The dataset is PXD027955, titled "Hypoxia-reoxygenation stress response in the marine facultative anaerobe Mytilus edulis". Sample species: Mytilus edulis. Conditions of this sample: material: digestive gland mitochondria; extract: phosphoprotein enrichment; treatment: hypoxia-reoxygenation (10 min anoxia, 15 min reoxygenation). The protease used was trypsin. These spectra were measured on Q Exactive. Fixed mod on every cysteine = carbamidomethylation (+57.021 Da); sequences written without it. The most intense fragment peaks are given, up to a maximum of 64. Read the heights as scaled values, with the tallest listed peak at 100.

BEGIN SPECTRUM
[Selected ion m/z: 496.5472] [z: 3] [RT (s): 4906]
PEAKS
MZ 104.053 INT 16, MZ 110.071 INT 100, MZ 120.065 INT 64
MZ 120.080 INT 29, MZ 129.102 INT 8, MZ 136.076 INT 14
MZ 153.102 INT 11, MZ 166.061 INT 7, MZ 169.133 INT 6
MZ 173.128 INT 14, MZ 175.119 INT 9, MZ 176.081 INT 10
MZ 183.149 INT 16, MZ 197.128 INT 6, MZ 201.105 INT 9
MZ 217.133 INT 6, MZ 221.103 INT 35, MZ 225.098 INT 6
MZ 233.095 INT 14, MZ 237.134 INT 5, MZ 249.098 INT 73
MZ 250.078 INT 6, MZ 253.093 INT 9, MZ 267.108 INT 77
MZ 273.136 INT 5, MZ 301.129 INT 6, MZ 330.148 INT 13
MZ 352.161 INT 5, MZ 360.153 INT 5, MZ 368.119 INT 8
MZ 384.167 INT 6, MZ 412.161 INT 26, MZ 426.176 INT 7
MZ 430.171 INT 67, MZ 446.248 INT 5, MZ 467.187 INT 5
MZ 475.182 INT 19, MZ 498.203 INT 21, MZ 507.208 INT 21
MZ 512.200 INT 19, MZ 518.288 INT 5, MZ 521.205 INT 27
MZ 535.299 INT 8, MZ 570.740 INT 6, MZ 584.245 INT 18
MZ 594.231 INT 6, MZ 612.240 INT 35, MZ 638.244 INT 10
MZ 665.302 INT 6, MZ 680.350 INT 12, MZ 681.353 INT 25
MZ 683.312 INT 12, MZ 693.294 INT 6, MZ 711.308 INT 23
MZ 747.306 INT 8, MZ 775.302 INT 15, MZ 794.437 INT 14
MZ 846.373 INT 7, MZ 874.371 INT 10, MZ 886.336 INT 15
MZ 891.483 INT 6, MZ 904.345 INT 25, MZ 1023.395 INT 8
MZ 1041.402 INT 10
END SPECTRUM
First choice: EHYPFDDHVPMT
Chance of being right: 99%
PTMs: none
Calculated monoisotopic mass: 1486.6187 Da
Precursor error: +0.7 ppm
Explained intensity: 68%
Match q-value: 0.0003
From protein: 2-oxoisovalerate dehydrogenase subunit alpha (MEDL_18244, A0A8S3R720)
Residues: 418-429
Observed mass: 1486.620 Da
Explained peaks:
- y1, 120.07
- b2, 267.11
- b3, 430.17
- b7, 904.35
- b8, 1041.40
- b8++, 521.21
- b9++, 570.74
- y2-H2O, 233.10
- y3-H2O, 330.15
- b2-H2O, 249.10
- b3-H2O, 412.16
- b7-H2O, 886.34
- b8-H2O, 1023.40
- b8-H2O++, 512.20
- int(VP-CO), 169.13
- int(VP), 197.13
- int(DH-CO), 225.10
- int(HV), 237.13
- int(DH), 253.09
- int(HY-CO), 273.14
- int(HY), 301.13
- int(DHV), 352.16
- int(PFD), 360.15
- int(DDH), 368.12
- int(DDHV), 467.19
- int(PFDD), 475.18
- int(PFDDH), 612.24
- int(PFDDHV), 711.31
- imm M, 104.05
- imm H, 110.07
- imm F, 120.08
- imm Y, 136.08